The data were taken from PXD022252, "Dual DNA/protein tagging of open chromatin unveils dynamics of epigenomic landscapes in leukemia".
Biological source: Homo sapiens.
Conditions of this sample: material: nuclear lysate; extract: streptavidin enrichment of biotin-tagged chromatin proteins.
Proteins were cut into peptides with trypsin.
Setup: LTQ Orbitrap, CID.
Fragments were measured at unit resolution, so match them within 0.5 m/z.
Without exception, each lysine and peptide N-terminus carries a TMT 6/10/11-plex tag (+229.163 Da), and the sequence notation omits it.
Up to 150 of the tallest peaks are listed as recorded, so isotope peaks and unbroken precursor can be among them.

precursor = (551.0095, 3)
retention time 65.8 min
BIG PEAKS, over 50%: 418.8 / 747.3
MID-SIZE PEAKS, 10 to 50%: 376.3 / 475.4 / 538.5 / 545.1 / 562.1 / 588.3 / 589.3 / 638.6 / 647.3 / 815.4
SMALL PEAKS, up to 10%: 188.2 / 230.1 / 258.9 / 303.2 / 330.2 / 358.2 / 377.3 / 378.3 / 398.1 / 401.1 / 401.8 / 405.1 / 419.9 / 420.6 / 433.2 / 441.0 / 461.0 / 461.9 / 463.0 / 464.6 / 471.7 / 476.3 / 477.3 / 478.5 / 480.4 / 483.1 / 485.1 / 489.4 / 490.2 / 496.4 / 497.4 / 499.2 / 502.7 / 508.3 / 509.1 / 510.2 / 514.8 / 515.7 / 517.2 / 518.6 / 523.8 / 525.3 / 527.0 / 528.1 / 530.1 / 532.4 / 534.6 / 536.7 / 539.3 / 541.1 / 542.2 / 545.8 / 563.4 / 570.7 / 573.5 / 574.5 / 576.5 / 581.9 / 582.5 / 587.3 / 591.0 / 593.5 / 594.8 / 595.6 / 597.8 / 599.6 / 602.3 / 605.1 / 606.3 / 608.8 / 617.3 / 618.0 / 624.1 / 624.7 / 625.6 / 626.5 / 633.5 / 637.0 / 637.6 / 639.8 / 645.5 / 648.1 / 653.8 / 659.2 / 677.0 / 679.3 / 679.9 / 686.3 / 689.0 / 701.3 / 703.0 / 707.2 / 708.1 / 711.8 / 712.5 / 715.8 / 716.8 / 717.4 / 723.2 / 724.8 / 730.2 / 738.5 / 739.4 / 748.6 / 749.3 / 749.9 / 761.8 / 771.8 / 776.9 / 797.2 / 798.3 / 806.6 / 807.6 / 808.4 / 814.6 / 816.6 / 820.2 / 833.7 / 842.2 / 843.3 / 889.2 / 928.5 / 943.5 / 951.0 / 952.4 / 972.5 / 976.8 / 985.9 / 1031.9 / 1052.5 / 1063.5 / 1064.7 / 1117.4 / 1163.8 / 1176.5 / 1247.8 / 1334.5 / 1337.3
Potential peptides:
1. QLQSELLLVK and a sodium ion in place of a proton (+21.982 Da), position not fixed by the fragments, probability 0.90
From protein: Pericentrin (PCNT, O95613) | Species: Homo sapiens | Observed mass: 1650.007 Da
Assignments: 376.3 -> y1 +K | 475.4 -> y2 +V | 588.3 -> y3 +L | 814.6 -> y5 +LL | 647.3 -> y9++ | 686.3 -> b4 | 418.8 -> b5++ +E[Cation:Na] | 532.4 -> b7++ +LL | 638.6 -> b9++ or y9-H2O++ | 545.1 -> p-H2O+++ | 377.3 -> y1 M+1 | 476.3 -> y2 M+1